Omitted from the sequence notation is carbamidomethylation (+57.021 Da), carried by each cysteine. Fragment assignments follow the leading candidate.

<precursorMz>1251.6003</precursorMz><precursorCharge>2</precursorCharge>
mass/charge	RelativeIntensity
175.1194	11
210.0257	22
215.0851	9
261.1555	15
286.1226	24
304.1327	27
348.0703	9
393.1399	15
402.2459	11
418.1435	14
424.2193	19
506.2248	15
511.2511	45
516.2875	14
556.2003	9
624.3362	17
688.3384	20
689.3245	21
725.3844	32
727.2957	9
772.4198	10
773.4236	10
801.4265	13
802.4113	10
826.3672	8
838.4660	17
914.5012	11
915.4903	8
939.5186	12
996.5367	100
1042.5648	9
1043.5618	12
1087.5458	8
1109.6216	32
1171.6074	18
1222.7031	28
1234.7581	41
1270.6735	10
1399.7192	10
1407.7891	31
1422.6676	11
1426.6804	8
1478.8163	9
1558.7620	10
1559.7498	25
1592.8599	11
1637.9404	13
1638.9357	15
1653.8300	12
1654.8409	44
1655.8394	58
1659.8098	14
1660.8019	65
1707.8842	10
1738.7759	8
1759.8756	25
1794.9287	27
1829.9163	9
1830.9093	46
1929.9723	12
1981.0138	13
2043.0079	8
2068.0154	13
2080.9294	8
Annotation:
- 261.1555: y2 +NK
- 424.2193: y3 +Y
- 511.2511: y4 +S
- 624.3362: y5 +L
- 725.3844: y6 +T
- 838.4660: y7 +L
- 939.5186: y8 +T
- 996.5367: y9 +G
- 1109.6216: y10 +I
- 1222.7031: y11 +L
- 1407.7891: y13 +GQ
- 1478.8163: y14 +A
- 1592.8599: y15 +N
- 1707.8842: y16 +D
- 1794.9287: y17 +S
- 304.1327: b3 +MTA
- 215.0851: b2-H2O
- 286.1226: b3-H2O
Leading candidate: MTAMSNASDNAGQLIGTLTLSYNK via the M+1 peak
Assignment confidence: 0.80
Lower-ranked matches: none in contention
Measured neutral mass: 2501.186 Da (M+1 peak)

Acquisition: The sample was taken from Synechocystis sp. PCC 6803 substr. GT-I. The study asks why oscillating transcription under day-night cycles does not translate into oscillating protein levels in cyanobacteria. Synechocystis sp. PCC 6803 was grown in a turbidostat photobioreactor under an artificial sinusoidal day-night light regime and sampled at five diurnal time points in duplicate. The runs are the shotgun proteomics layer of a transcriptome, translatome and proteome comparison. Sample conditions: strain: PCC 6803 substrain GT-I; material: cells; medium: BG-11; setting: turbidostat photobioreactor, artificial day-night light regime, 7% CO2. Digestion of the proteins employed trypsin. Data were collected with HCD fragmentation on Q Exactive HF.